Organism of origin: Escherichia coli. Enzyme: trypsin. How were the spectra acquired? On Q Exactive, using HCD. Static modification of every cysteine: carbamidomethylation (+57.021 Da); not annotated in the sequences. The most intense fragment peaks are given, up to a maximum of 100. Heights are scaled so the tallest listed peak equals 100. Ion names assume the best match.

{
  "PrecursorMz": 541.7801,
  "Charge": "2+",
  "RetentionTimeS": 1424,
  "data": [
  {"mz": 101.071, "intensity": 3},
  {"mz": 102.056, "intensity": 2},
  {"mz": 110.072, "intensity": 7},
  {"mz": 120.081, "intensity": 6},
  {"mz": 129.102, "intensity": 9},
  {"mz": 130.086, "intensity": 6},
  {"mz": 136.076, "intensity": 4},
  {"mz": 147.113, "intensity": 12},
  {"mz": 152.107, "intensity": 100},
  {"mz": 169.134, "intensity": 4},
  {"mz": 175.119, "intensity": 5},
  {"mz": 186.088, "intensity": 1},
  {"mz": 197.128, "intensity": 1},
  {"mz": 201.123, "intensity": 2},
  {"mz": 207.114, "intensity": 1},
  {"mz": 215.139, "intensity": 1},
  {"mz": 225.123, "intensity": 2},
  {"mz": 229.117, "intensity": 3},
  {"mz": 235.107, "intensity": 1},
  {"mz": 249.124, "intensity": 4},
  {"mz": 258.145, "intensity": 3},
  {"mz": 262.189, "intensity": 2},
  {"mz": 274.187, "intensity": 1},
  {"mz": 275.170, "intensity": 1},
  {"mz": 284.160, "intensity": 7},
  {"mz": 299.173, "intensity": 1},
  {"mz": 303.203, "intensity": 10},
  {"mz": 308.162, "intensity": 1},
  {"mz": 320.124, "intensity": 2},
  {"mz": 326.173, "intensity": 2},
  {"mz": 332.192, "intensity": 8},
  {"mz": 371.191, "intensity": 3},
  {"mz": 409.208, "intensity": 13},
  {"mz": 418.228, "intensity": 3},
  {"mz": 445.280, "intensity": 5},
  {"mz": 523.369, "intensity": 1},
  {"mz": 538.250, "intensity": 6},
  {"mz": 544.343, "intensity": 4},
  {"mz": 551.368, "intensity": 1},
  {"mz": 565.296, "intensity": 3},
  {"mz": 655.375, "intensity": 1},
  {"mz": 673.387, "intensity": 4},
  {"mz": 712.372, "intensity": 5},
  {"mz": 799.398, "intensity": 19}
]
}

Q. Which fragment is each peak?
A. y(7) (799.398) | y(1) (147.113) | y(3) (303.203) | y(1)-H2O (129.102) | b(2) (284.160) | immonium F (120.081) | y(1)-NH3 (130.086) | y(6) (712.372) | y(5) (565.296) | y(4) (418.228) | b(3) (371.191) | int. FDG (320.124)

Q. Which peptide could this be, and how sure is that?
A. SK[+68.0262]SFFDGVK 0.99

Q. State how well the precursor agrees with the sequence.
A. The theoretical value, m/z 541.7795, yields a relative error of +1.1 ppm.

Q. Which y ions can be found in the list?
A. y1, y3, y4, y5, y6 and y7.

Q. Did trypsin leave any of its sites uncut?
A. No missed sites.